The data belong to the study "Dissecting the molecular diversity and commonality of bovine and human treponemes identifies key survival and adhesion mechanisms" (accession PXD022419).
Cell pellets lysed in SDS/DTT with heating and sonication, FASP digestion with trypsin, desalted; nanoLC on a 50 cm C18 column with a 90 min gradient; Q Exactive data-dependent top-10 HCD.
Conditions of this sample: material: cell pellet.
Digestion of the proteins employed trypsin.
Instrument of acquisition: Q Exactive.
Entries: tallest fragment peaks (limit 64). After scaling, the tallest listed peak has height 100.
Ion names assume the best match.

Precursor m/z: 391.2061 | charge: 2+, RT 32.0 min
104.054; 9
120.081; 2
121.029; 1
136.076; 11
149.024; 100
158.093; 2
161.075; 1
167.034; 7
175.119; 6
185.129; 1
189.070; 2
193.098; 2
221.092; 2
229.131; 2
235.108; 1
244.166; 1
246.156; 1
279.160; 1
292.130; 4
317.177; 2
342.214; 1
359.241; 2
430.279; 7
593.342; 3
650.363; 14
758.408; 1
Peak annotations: 104.054 immonium M; 136.076 immonium Y; 158.093 y1-NH3; 161.075 a2; 175.119 y1; 189.070 b2; 229.131 y2-NH3; 246.156 y2; 292.130 int GYA; 342.214 y3-NH3; 359.241 y3; 430.279 y4; 593.342 y5; 650.363 y6
What it could be:
- MGYALAR (prob. 0.99)
Calculated mass: 780.3952 Da; Precursor mass error: +3.1 ppm; Source protein: Coenzyme A biosynthesis bifunctional protein CoaBC (coaBC, A0A0B7GVH2); Protein positions: 214-220; Precursor neutral mass: 780.398 Da